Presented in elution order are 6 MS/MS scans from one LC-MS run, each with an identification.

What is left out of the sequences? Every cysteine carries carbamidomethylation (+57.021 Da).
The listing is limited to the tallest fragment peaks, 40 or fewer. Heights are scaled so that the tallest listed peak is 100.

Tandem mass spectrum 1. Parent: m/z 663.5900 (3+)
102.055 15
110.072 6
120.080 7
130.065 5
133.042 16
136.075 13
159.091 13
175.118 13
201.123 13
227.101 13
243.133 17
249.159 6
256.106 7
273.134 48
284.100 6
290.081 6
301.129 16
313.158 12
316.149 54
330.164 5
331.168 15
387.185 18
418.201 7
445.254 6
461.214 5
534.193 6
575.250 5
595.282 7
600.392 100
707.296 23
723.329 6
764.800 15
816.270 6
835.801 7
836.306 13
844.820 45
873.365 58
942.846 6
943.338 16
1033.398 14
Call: NWCDGVSHCPGGEDENR [90%]
Modified residues: only the fixed ones; Monoisotopic mass: 1987.7537 Da; Intensity explained: 46%; Taxon: Homo sapiens; Residues the ladder does not order: N1-W2, G5-H8, P10-D14, E15-N16
What each peak is: y8 (873.37), a2 (273.13), y15++ (844.82), y13++ (707.30), Imm-C(cam) (133.04), b2 (301.13), Imm-E (102.06), y14++ (764.80), y9 (1033.40), Imm-W (159.09), y1 (175.12), y15-NH3++ (836.31), y3 (418.20), b2-NH3 (284.10), Imm-H (110.07)

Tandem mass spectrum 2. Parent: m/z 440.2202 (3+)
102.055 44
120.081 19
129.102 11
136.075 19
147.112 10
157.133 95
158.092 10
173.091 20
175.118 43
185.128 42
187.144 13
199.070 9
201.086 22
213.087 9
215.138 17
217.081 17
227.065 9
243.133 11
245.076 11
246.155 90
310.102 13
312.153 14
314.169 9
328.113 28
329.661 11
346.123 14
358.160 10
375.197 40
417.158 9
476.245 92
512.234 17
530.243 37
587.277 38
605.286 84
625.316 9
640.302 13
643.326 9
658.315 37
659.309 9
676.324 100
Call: ALEDTLAETEAR [99%]
Modified residues: none; Monoisotopic mass: 1317.6412 Da; Intensity explained: 89%; Taxon: Homo sapiens; Residues the ladder does not order: A1-L2, D4-T5
What each peak is: y6 (676.32), a2 (157.13), y4 (476.25), y2 (246.16), y5 (605.29), Imm-E (102.06), y1 (175.12), b2 (185.13), y3 (375.20), y5-H2O (587.28), y6-H2O (658.32), b5 (530.24), EDT-H2O internal (328.11), AE internal (201.09), AE-CO internal (173.09), TL internal (215.14), DT internal (217.08), b5-H2O (512.23), EDT internal (346.12), TL-CO internal (187.14), y6-H2O++ (329.66), ED internal (245.08), LE internal (243.13), y1-NH3 (158.09), LED internal (358.16), b6 (643.33), b3 (314.17), ED-H2O internal (227.07), b6-H2O (625.32), DT-H2O internal (199.07)

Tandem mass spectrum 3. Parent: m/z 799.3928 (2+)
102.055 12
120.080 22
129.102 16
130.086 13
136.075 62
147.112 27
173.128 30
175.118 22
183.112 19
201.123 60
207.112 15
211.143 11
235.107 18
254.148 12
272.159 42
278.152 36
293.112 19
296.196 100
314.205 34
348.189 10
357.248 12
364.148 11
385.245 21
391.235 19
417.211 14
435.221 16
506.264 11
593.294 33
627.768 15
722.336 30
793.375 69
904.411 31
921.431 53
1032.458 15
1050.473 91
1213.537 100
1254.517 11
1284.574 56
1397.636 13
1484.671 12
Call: ISLAYEQAESDIMK [99%]
Modified residues: none; Monoisotopic mass: 1596.7705 Da; Intensity explained: 90%; Taxon: Homo sapiens; Residues the ladder does not order: I1-S2
What each peak is: b3-H2O (296.20), y10 (1213.54), y9 (1050.47), y7 (793.38), Imm-Y (136.08), b2 (201.12), y11 (1284.57), y8 (921.43), SLA internal (272.16), y2 (278.15), b3 (314.21), y5 (593.29), y8-NH3 (904.41), y6 (722.34), a2 (173.13), y1 (147.11), b4 (385.25), b2-H2O (183.11), y3 (391.24), YE internal (293.11), AY internal (235.11), SLAY internal (435.22), y1-H2O (129.10), AY-CO internal (207.11), y9-H2O (1032.46), y1-NH3 (130.09), a4 (357.25), SLA-H2O internal (254.15), Imm-E (102.06), y4 (506.26), AYE internal (364.15), LAY internal (348.19)

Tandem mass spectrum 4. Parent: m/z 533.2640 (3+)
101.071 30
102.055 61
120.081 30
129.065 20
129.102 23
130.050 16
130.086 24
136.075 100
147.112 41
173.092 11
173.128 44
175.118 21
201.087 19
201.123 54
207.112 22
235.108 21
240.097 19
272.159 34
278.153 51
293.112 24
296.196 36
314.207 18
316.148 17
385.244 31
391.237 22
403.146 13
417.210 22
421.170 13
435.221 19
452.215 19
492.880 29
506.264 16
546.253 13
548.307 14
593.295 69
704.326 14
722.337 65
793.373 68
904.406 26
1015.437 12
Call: ISLAYEQAESDIMK [99%]
Modified residues: none; Monoisotopic mass: 1596.7705 Da; Intensity explained: 85%; Taxon: Homo sapiens; Residues the ladder does not order: I1-S2, E6-Q7
What each peak is: Imm-Y (136.08), y5 (593.30), y7 (793.37), y6 (722.34), Imm-E (102.06), b2 (201.12), y2 (278.15), a2 (173.13), y1 (147.11), b3-H2O (296.20), SLA internal (272.16), b4 (385.24), Imm-Q (101.07), y8-NH3 (904.41), y1-NH3 (130.09), YE internal (293.11), y1-H2O (129.10), AY-CO internal (207.11), y3 (391.24), AY internal (235.11), y8-H2O++ (452.22), SLAY internal (435.22), AE internal (201.09), b3 (314.21), SDI internal (316.15), y4 (506.26), b5 (548.31), y6-H2O (704.33), AESD internal (403.15), YEQ internal (421.17), AE-CO internal (173.09)

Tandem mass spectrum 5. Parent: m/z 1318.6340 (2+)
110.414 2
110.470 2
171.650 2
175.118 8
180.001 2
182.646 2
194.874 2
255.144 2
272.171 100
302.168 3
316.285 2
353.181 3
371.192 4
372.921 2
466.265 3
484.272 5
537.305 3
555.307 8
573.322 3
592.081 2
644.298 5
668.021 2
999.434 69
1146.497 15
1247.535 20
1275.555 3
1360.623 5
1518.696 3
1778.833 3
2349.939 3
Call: SLTSLAQGTGTTSAITFPEEQEDPR [90%]
Modified residues: none; Monoisotopic mass: 2635.2613 Da; Intensity explained: 87%; Taxon: Homo sapiens; Residues the ladder does not order: S1-T3, S4-A6, Q7-T12, S13-A14, P18-E20, Q21-D23
What each peak is: y2 (272.17), y8 (999.43), y10 (1247.54), y9 (1146.50), y1 (175.12), b6-H2O (555.31), y11 (1360.62), y5 (644.30), b5-H2O (484.27), b4-H2O (371.19), y13 (1518.70), b3 (302.17), b6 (573.32), y2-NH3 (255.14)

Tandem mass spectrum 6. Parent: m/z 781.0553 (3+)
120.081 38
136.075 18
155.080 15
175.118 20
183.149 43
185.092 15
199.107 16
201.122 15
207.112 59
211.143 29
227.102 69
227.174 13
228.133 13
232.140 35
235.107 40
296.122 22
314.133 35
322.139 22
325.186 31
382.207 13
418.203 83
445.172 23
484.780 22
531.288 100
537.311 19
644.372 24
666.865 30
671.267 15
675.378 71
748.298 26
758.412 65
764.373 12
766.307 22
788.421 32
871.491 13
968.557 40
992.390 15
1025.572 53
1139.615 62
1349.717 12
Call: SFSPESMPEPLNGPINILGEGR [99%]
Modified residues: none; Monoisotopic mass: 2340.1420 Da; Intensity explained: 94%; Taxon: Homo sapiens; Residues the ladder does not order: S1-F2, P4-M7, P8-E9, P10-L11, G19-E20
What each peak is: y5 (531.29), y4 (418.20), y13++ (675.38), PE internal (227.10), y7 (758.41), y11 (1139.62), a2 (207.11), y10 (1025.57), PL-CO internal (183.15), b2 (235.11), y9 (968.56), Imm-F (120.08), SPE internal (314.13), y2 (232.14), y15++ (788.42), PLN internal (325.19), y13-NH3++ (666.87), PL internal (211.14), b7-H2O (748.30), y6 (644.37), PESM internal (445.17), SPE-H2O internal (296.12), b3 (322.14), b7 (766.31), y9++ (484.78), y1 (175.12), PE-CO internal (199.11), b9 (992.39), GP internal (155.08), SP internal (185.09), PESMPE internal (671.27), PLNG internal (382.21), IL internal (227.17), LN internal (228.13), y8 (871.49)

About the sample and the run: The sample was taken from Homo sapiens. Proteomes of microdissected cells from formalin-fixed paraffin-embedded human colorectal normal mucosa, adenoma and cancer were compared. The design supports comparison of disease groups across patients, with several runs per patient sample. Experimental condition: material: colorectal tissue, microdissected cells (FFPE); clinical group: cancer. The data were collected using HCD fragmentation.